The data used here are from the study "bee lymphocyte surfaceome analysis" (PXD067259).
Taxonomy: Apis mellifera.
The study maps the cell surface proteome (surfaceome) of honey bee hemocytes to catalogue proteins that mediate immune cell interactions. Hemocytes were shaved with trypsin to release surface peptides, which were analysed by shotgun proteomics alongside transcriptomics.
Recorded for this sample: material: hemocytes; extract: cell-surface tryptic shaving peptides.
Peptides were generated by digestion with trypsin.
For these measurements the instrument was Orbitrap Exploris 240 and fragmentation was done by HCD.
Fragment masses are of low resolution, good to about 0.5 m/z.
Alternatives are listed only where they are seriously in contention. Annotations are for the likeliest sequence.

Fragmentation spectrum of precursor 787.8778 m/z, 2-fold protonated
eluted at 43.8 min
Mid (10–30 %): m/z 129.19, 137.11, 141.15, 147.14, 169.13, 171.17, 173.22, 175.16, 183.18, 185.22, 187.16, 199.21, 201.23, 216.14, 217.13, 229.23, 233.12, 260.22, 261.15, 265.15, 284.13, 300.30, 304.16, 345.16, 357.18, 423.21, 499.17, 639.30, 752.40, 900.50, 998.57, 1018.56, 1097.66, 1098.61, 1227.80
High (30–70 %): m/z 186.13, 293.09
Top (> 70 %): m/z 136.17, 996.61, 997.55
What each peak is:
175.16	y1
423.21	y3
639.30	y5
752.40	y6
996.61	y8
1097.66	y9
186.13	b2
169.13	b2-NH3
136.17	imm. Y
997.55	y8 13C
1098.61	y9 13C
Sequence: ANYETPFLSEFTR (confidence 0.99)
Mods: none; Molecular formula: C72H103N17O23; Calculated mass: 1573.7413 Da; Explained intensity: 51%; Bonds covered: 7 of 12; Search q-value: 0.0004; Source protein: LEM domain-containing protein 2 (LOC724620, A0A7M7L9C2); Protein positions: 251-263; Organism: Apis mellifera; Observed mass: 1573.741 Da; Peptide ends: one end was not made by the enzyme; Order not fixed by the main ion series: A1-N2, Y3-E4, P6-F7, S9-E10, F11-T12